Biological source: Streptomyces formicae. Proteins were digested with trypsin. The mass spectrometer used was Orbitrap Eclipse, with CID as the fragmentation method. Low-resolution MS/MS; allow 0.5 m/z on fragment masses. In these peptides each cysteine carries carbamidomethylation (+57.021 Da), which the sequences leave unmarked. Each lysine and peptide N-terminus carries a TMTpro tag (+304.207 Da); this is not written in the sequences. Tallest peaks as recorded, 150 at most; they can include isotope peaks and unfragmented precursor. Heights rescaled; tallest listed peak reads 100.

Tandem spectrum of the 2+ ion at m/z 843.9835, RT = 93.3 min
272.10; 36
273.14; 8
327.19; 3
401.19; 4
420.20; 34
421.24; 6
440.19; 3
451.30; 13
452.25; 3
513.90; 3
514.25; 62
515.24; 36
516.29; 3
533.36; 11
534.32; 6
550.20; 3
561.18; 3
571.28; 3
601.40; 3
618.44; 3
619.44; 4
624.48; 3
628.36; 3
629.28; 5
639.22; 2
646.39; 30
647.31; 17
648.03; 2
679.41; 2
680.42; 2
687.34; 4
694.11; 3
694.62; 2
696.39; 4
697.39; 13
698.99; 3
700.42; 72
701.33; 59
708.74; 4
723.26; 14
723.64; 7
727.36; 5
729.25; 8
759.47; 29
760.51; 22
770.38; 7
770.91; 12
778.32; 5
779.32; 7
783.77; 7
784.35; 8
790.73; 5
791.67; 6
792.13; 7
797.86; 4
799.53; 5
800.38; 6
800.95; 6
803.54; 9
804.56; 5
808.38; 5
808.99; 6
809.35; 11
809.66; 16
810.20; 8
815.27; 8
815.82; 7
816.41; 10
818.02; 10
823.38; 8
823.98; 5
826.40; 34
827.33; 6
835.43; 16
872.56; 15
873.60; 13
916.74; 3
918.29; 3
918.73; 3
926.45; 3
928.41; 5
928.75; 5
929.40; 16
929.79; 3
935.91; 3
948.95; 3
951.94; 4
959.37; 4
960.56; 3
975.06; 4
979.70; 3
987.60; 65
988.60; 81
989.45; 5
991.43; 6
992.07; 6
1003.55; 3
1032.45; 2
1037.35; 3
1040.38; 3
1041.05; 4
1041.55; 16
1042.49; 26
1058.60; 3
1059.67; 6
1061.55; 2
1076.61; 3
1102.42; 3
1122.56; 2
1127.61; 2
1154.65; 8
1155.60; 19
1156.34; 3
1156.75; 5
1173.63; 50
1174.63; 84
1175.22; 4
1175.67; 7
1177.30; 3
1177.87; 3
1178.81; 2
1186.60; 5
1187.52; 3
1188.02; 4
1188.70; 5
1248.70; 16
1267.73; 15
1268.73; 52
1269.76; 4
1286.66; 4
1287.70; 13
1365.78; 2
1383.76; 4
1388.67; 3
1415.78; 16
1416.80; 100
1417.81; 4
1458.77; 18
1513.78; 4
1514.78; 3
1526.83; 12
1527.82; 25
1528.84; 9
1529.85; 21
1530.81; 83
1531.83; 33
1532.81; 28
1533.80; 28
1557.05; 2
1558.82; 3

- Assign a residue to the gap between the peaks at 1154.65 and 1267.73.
  Difference 113.08, in line with leucine or isoleucine (L/I) (residue mass 113.08).

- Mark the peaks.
  272.10 is y2; 401.19 is y3; 514.25 is y4; 629.28 is y5; 700.42 is y6; 815.27 is y7; 928.41 is y8; 1041.55 is y9; 1154.65 is y10; 1267.73 is y11; 420.20 is b1; 533.36 is b2; 646.39 is b3; 759.47 is b4; 872.56 is b5; 987.60 is b6; 1058.60 is b7; 1173.63 is b8; 1286.66 is b9; 1415.78 is b10; 628.36 is b3-H2O; 1155.60 is b8-H2O; 1268.73 is b9-H2O; 618.44 is a3; 421.24 is b1 iso1; 1269.76 is b9-H2O iso1

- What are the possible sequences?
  {"DLLLLDADIEPR": "99%"}

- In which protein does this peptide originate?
  GMP reductase (guaB1, A0A291Q3B7), residues 157 to 168.

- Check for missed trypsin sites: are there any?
  Zero missed sites.

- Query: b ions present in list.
  b1, b2, b3, b4, b5, b6, b7, b8, b9 and b10.